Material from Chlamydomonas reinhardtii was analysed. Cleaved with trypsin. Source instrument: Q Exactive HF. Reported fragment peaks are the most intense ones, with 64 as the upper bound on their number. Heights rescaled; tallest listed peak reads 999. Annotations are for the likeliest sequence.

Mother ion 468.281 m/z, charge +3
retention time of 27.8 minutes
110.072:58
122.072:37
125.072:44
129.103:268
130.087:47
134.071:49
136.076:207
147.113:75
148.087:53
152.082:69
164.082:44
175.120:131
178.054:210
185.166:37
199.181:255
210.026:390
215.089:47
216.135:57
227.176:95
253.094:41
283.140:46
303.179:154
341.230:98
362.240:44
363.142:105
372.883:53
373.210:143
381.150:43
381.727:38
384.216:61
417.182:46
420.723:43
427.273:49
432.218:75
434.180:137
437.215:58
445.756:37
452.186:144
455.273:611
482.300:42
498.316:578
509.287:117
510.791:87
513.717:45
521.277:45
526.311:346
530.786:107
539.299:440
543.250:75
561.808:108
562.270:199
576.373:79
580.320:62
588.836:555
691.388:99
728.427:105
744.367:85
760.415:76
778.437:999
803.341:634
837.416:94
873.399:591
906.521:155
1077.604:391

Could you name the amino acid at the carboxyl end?
K (lysine).

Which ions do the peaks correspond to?
m/z 129.103: y1-18
m/z 130.087: y1-17
m/z 147.113: y1
m/z 199.181: a2
m/z 227.176: b2
m/z 362.240: y3
m/z 510.791: y9^2+
m/z 530.786: y10-17^2+
m/z 539.299: y10^2+
m/z 576.373: y5
m/z 580.320: y11-17^2+
m/z 588.836: y11^2+
m/z 691.388: y6
m/z 760.415: y7-18
m/z 778.437: y7
m/z 906.521: y8
m/z 1077.604: y10

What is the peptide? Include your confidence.
LLVGNKSDLTSKK
ID confidence: very high

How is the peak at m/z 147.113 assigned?
The peak at m/z 147.113 is the ion y1, which here means the last residue (K), charge 1+.

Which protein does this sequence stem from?
GTP-binding protein YPTC1 (YPTC1, Q39571), residues 117 to 129.

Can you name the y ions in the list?
y1, y3, y5, y6, y7, y8, y9, y10 and y11.

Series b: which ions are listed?
b2.